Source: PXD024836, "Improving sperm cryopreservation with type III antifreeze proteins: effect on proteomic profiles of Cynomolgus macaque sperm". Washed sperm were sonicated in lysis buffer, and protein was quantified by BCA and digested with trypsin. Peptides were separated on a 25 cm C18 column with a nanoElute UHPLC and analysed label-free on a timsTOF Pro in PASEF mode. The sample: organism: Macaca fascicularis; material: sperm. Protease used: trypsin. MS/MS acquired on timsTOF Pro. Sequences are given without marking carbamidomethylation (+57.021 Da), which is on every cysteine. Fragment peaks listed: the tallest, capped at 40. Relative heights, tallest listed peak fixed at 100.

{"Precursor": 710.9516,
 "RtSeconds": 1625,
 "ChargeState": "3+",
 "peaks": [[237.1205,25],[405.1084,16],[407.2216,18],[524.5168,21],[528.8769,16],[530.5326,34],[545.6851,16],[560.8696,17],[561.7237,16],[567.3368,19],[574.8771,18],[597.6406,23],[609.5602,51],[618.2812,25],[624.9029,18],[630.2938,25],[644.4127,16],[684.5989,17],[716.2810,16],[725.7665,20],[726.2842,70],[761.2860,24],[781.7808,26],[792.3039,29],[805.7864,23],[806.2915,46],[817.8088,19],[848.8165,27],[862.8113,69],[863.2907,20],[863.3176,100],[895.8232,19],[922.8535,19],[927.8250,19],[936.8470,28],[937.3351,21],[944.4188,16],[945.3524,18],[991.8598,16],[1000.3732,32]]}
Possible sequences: {"TYVHTCCNHNYCNFQL": 0.60}
Precursor neutral mass: 2129.833 Da
Peak assignments: a2 at 237.12, y3 at 407.22, b12²⁺ at 805.79, b13²⁺ at 862.81, b13²⁺ iso1 at 863.32, b14-NH3²⁺ at 927.83, b15-NH3²⁺ at 991.86, b15²⁺ at 1000.37